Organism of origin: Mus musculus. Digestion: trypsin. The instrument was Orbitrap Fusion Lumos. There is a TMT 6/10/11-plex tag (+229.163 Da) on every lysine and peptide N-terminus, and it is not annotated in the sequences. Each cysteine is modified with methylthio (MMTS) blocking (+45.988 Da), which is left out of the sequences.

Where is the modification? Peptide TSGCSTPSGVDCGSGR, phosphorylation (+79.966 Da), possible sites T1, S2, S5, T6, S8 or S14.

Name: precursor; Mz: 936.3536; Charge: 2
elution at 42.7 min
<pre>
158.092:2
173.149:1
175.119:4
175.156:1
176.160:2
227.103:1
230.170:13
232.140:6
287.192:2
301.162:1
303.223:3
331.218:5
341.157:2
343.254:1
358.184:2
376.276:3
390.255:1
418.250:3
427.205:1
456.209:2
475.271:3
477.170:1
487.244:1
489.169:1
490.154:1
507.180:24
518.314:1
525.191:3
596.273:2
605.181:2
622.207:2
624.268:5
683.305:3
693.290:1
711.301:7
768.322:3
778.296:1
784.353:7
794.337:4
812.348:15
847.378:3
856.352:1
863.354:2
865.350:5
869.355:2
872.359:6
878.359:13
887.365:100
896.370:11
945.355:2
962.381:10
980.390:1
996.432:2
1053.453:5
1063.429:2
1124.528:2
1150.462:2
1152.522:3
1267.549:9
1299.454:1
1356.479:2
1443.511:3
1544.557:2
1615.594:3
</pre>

b9 at 1053.453, b10 at 1152.522 and b11 at 1267.549: consistent with S14, not with S8. Ion evidence (b6 at 812.348, b9 at 1053.453 and b11 at 1267.549) fits S14, not T6. For b5 at 711.301, b6 at 812.348 and b11 at 1267.549, S14 gives a match and placement on S5 gives none. Position of the modification: S14. Written out: TSGCSTPSGVDCGS[+79.9663]GR.

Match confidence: firm
Identified fragments:
- 175.119: y1
- 232.140: y2
- 331.218: b1
- 418.250: b2
- 475.271: b3
- 624.268: b4
- 711.301: b5
- 812.348: b6
- 996.432: b8
- 1053.453: b9
- 1152.522: b10
- 1267.549: b11
- 158.092: y1-NH3
- 301.162: y3-H3PO4
- 358.184: y4-H3PO4
- 507.180: y5-H3PO4
- 622.207: y6-H3PO4
- 778.296: y8-H3PO4
- 962.381: y10-H3PO4
- 1063.429: y11-H3PO4
- 1150.462: y12-H3PO4
- 1299.454: y13-H3PO4
- 1356.479: y14-H3PO4
- 1443.511: y15-H3PO4
- 693.290: b5-H2O
- 794.337: b6-H2O
- 303.223: a1
- 390.255: a2
- 596.273: a4
- 683.305: a5
- 784.353: a6
- 1124.528: a10
- 887.365: p-H3PO4++
- 456.209: int PSGVD
- 230.170: intact tag